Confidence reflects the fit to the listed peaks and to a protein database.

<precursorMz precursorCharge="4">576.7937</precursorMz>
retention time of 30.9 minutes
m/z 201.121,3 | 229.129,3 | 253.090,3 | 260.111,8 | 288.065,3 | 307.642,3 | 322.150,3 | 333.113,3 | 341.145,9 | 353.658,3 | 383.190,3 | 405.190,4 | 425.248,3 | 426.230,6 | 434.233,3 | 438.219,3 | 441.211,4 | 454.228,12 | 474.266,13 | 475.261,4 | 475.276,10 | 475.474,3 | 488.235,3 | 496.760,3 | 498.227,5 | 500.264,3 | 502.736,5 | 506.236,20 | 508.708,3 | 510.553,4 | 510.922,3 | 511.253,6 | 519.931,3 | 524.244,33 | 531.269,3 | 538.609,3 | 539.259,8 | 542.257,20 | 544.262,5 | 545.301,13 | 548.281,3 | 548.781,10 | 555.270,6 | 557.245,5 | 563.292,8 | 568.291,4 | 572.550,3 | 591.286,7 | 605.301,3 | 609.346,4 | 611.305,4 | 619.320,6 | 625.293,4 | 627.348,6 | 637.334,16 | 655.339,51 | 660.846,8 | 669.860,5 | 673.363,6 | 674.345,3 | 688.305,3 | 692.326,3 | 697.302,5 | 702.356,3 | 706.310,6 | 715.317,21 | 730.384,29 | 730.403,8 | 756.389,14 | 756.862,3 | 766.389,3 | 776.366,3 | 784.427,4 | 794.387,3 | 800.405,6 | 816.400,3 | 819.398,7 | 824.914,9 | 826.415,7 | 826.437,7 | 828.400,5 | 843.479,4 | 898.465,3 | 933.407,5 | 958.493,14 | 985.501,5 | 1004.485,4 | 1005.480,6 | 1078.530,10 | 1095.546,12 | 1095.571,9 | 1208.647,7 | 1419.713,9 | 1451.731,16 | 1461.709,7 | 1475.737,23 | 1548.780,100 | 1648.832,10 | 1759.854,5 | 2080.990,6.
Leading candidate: HTTTTLTPDQIHDIGQAEVAR, very strong, 99%
Mods: none | Formula: C97H158N30O35 | Monoisotopic mass: 2303.1506 Da | Bonds covered: 13 of 20 | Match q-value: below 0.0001 | Source protein: Conserved hypothetical cytosolic protein (CCNA_01109, A0A0H3C8N6) | Position in protein: 276-296 | Organism: Caulobacter vibrioides | Residues whose order the peaks leave open: H1-T4, D9-Q10, E18-R21
Matched peaks: y4 at 474.27 | y5 at 545.30 | y6 at 673.36 | y7 at 730.38 | y8 at 843.48 | y9 at 958.49 | y10 at 1095.55 | y10 2+ at 548.28 | y11 at 1208.65 | y13 at 1451.73 | y14 at 1548.78 | b4 at 441.21 | b5 at 542.26 | b6 at 655.34 | b7 at 756.39 | b11 2+ at 605.30 | b13 at 1461.71 | b15 2+ at 816.40 | b16 at 1759.85 | y2-NH3 at 229.13 | y8-NH3 at 826.44 | y14-NH3 2+ at 766.39 | b3-H2O at 322.15 | b5-H2O at 524.24 | b6-H2O at 637.33 | b10-H2O at 1078.53 | a6 at 627.35 | internal PDQ at 341.15 | internal PDQI at 454.23 | internal PDQIH at 591.29

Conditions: Sample organism: Caulobacter vibrioides NA1000. Sample conditions: strain: NA1000; material: whole cells. Protease used: trypsin. Acquisition instrument: timsTOF Pro.